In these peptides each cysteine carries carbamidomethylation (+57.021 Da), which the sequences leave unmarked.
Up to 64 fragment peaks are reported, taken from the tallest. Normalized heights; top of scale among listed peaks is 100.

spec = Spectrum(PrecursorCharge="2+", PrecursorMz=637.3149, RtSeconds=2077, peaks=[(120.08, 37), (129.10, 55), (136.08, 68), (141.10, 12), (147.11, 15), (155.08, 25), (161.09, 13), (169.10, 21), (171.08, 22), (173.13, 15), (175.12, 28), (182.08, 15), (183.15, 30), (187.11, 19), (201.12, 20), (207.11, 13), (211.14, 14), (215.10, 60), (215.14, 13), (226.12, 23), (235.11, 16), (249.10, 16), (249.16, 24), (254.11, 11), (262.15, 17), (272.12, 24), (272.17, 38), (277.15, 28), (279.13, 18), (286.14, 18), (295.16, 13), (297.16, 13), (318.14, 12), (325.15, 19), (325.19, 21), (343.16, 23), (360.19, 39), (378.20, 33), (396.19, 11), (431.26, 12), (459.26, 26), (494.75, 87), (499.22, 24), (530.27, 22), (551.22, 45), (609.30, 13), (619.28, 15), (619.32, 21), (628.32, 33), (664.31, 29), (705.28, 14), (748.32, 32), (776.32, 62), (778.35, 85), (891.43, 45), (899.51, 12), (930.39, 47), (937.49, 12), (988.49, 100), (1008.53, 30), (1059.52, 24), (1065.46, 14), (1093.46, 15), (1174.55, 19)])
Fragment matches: 175.12: y1, 187.11: a2, 215.10: b2, 262.15: y2, 286.14: b3, 325.19: internal-PLN, 494.75: y8^2+, 530.27: y9^2+, 551.22: y4, 664.31: y5, 778.35: y6, 891.43: y7, 988.49: y8, 1059.52: y9, 1174.55: y10
First choice: VDAPLNICESR
Confidence: 99%
Formula: C52H88N16O19S
Intensity explained: 35%
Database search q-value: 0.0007
Observed mass: 1272.615 Da
Termini: one end was not made by the enzyme
Order taken from the database: C8-E9

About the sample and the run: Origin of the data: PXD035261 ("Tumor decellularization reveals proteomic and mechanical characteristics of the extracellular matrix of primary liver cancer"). Sampled organism(s): Homo sapiens. Peptides were generated by digestion with trypsin. Instrument and fragmentation method: Orbitrap Fusion Lumos, HCD.